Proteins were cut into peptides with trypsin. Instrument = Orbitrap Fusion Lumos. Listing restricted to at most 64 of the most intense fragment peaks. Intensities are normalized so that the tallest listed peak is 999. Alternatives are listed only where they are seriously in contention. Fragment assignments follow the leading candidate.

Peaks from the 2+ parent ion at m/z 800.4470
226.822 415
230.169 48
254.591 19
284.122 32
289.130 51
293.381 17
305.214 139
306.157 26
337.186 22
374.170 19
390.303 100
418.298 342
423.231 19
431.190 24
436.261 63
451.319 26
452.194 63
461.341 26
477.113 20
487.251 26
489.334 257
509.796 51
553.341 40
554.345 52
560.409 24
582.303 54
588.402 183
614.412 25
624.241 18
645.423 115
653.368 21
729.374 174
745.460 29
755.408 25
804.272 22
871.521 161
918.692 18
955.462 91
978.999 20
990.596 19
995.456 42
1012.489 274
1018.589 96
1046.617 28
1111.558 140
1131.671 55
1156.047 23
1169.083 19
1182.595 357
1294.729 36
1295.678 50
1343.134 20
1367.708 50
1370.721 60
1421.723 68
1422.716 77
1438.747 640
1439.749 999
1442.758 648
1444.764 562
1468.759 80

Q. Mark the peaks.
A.
y2 +MR	306.16
y4 +LY	582.30
y5 +F	729.37
y7 +PE	955.46
y8 +G	1012.49
y9 +V	1111.56
y10 +A	1182.60
b1 +[TMTpro]-L	418.30
b2 +A	489.33
b3 +V	588.40
b4 +G	645.42
b6 +PE	871.52
b7 +F	1018.59
b8 +L	1131.67
b9 +Y	1294.73
y2-17	289.13
y3-17	452.19
y8-17	995.46
a1	390.30
a2	461.34
a3	560.41
a7	990.60
GPE internal	284.12
PEF internal	374.17
GPEF internal	431.19
PEFL internal	487.25
whole tag	305.21

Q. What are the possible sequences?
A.
* [TMTpro]-LAVGPEFLYMR	99%